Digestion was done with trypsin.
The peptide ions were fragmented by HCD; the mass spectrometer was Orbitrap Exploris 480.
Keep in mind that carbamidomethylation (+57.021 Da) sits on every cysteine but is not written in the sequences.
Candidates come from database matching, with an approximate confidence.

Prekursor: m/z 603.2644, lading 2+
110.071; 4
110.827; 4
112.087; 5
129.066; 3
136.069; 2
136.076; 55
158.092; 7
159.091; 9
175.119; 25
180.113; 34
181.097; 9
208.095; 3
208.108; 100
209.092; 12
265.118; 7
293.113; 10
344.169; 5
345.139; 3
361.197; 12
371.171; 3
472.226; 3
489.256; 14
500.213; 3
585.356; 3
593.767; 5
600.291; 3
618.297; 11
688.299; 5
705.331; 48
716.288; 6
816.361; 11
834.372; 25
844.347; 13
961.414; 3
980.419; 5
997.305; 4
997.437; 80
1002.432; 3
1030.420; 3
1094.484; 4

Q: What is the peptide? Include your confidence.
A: (pyro)-QPYESEQWR
Certainty: very strong, 99%
Other contenders: none found

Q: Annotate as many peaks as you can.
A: 997.437 y7, 136.076 imm Y, 705.331 y5, 834.372 y6, 175.119 y1, 489.256 y3, 209.092 b2, 361.197 y2, 816.361 y6-H2O, 618.297 y4, 293.113 internal YE, 159.091 imm W, 181.097 a2, 158.092 y1-NH3, 265.118 internal YE-CO, 344.169 y2-NH3, 688.299 y5-NH3, 112.087 imm R-NH3, 1094.484 y8, 472.226 y3-NH3, 345.139 internal SEQ, 600.291 y4-H2O

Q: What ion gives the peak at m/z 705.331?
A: m/z 705.331 is identified as y5, representing the last 5 residues (SEQWR), charge 1+.

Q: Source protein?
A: Cruciferin CRU1 (CRU1, P33525, Brassica napus), residues 299 to 307 (other genes whose proteins hold it: 6).

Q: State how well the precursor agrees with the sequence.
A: The deviation from the calculated m/z of 603.2647 is -0.5 ppm.